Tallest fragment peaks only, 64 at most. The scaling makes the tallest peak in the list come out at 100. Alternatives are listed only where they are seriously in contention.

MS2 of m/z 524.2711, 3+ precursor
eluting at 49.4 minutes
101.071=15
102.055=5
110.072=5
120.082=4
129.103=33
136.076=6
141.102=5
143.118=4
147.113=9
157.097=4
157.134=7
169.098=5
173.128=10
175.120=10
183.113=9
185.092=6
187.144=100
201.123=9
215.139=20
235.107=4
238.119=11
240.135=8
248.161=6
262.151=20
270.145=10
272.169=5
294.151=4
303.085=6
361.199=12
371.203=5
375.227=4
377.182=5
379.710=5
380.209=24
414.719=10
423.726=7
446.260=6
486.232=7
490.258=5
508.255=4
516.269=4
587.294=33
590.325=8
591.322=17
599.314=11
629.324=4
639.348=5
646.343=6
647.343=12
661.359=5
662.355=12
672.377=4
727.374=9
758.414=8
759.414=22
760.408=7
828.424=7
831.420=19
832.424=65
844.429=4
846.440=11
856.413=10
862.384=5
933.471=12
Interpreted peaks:
  175.120 y1
  361.199 y2
  587.294 y4
  294.151 y4++
  844.429 y6
  486.232 b4
  599.314 b5
  727.374 b6
  856.413 b7
  235.107 b4-NH3++
  828.424 a7
  101.071 imm Q
  102.055 imm E
Leading candidate: AREELQEKPEWR
Posterior probability: 90%
Modifications: none | Precursor error: +1.0 ppm | Share of listed intensity explained: 18% | Taxon: Homo sapiens | Precursor neutral mass: 1569.791 Da

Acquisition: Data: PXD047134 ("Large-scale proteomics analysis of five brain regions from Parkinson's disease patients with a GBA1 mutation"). Sampled organism(s): Homo sapiens. Experimental condition: material: brain tissue; clinical group: idiopathic Parkinson's disease. Peptides were produced with trypsin as the protease. Acquired on Q Exactive HF with HCD.